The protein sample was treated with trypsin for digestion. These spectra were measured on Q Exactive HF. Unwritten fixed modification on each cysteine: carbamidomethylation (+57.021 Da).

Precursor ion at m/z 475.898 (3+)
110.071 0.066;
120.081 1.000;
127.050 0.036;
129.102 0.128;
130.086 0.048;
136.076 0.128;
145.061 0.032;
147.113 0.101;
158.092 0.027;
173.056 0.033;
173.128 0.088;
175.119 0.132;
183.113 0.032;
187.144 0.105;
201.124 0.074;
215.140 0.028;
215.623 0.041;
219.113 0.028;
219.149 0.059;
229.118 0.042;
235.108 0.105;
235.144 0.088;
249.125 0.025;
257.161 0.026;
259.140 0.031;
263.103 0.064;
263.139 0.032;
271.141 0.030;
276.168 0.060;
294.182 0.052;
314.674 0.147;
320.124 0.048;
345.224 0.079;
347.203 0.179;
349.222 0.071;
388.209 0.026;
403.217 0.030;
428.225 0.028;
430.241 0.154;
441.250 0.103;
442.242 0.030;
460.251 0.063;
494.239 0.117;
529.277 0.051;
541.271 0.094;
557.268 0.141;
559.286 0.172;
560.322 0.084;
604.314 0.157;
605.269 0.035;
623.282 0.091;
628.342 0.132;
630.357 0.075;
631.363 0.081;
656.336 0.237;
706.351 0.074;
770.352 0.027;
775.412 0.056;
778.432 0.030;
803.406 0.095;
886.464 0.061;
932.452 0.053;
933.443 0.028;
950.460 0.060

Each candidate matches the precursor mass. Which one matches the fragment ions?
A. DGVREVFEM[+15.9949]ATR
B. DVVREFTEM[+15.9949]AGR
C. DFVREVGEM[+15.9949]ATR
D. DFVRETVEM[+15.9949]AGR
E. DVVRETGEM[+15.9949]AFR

Selected: A, DGVREVFEM[+15.9949]ATR.

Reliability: firm, 99%
Labelled peaks: imm. F = 120.081; a2 = 145.061; y1-NH3 = 158.092; b2 = 173.056; y1 = 175.119; int. EV-CO = 201.124; int. EV = 229.118; y2-NH3 = 259.140; y2 = 276.168; y3 = 347.203; b4 = 428.225; y4-CH4SO = 430.241; int. GVRE = 442.242; y4 = 494.239; a5 = 529.277; b5 = 557.268; y5-CH4SO = 559.286; y5-H2O = 605.269; y5 = 623.282; a6 = 628.342; b6 = 656.336; y6-CH4SO = 706.351; y6 = 770.352; a7 = 775.412; b7 = 803.406; b8 = 932.452